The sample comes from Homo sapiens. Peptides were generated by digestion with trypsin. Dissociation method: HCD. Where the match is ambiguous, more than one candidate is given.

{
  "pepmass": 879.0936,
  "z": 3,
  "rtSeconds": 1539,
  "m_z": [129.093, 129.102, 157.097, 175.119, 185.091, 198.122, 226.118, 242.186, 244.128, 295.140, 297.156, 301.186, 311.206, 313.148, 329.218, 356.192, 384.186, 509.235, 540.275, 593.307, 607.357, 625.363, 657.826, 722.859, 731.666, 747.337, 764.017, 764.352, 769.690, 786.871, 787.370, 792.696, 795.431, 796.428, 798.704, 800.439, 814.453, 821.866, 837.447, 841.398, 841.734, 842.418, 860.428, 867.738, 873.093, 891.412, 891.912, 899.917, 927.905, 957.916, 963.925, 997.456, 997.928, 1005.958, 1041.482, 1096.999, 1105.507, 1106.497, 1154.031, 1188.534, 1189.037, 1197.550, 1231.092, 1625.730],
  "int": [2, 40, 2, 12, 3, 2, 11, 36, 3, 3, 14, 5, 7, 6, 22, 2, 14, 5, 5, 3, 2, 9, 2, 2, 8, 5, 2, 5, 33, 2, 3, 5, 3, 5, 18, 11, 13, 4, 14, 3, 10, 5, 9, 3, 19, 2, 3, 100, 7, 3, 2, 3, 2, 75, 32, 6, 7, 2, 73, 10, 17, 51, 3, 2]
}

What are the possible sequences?
LKSPQAPDPEEEENRDSQQPGKR (99%)

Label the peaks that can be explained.
m/z 899.92: y15++
m/z 1005.96: y17++
m/z 1154.03: y20++
m/z 1197.55: y21++
m/z 242.19: b2
m/z 769.69: y20+++
m/z 1041.48: y18++
m/z 329.22: b3
m/z 873.09: parent-H2O+++
m/z 798.70: y21+++
m/z 1189.04: y21-NH3++
m/z 384.19: int SPQA
m/z 297.16: int PQA
m/z 837.45: b8
m/z 175.12: y1
m/z 226.12: int PQ
m/z 800.44: y7
m/z 1188.53: y21-H2O++
m/z 625.36: b6
m/z 1105.51: y19++
m/z 311.21: b3-H2O
m/z 1097.00: y19-NH3++
m/z 313.15: int SPQ
m/z 509.24: int PQAPD
m/z 295.14: int SPQ-H2O
m/z 1231.09: b22++
m/z 593.31: y10++
m/z 841.40: y22+++
m/z 891.91: y15-NH3++ M+1
m/z 787.37: y13++ M+1
m/z 185.09: int SP
m/z 997.46: y17-NH3++
m/z 607.36: b6-H2O
m/z 198.12: int PQ-CO
m/z 157.10: int SP-CO
m/z 891.41: y15-NH3++
m/z 786.87: y13++
m/z 657.83: y11++